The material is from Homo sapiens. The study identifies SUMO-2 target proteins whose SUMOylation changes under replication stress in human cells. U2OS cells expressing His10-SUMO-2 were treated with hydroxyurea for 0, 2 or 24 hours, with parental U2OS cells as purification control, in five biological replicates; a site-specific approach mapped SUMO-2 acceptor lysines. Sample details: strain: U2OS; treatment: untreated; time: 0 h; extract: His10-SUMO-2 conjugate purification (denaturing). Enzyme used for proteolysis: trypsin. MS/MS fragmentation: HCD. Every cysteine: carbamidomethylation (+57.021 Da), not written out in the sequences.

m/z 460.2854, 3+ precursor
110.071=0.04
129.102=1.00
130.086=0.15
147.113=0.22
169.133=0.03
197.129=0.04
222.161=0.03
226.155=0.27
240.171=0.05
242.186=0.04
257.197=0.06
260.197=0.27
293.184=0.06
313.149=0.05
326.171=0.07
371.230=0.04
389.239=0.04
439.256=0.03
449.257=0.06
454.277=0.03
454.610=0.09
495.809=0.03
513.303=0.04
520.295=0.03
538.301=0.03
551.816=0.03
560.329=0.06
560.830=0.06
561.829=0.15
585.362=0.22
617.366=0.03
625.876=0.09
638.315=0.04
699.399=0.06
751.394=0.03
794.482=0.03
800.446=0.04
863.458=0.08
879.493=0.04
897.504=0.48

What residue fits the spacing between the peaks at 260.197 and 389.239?
The peaks are 129.042 apart, matching glutamate (E) with residue mass 129.043.

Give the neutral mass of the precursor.
Computed: 1377.834 Da. Method: (m/z − 1.00728) × 3.

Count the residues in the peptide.
Its length is 12 residues.

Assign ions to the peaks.
y(1) 147.113, y(2) 260.197, y(3) 389.239, y(5) 585.362, y(5)²⁺ 293.184, y(6) 699.399, y(7) 800.446, y(8) 897.504, y(8)²⁺ 449.257, y(9)²⁺ 513.303, y(10)²⁺ 561.829, y(11)²⁺ 625.876, b(2) 257.197, b(2)²⁺ 129.102, b(7) 794.482, b(9)²⁺ 495.809, b(10)²⁺ 560.329, y(1)-NH3 130.086, y(2)-H2O 242.186, y(3)-H2O 371.230, y(8)-H2O 879.493, y(11)-NH3²⁺ 617.366, b(2)-NH3 240.171, b(10)-NH3²⁺ 551.816, precursor-H2O³⁺ 454.277, precursor-NH3³⁺ 454.610, internal PV-CO 169.133, internal PV 197.129, internal KP 226.155, internal PTN 313.149, internal PVE 326.171, internal PVEI 439.256, internal PKPTN 538.301, internal PTNPVE 638.315, b(10)²⁺ M+1 560.830

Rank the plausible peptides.
  KKPKPTNPVEIK (firm, 99%)

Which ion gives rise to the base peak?
That peak, m/z 129.102, is b(2)²⁺: the first 2 residues (KK), charge 2+.

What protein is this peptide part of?
MYND-type zinc finger-containing chromatin reader ZMYND8 (ZMYND8, Q9ULU4), residues 634 to 645.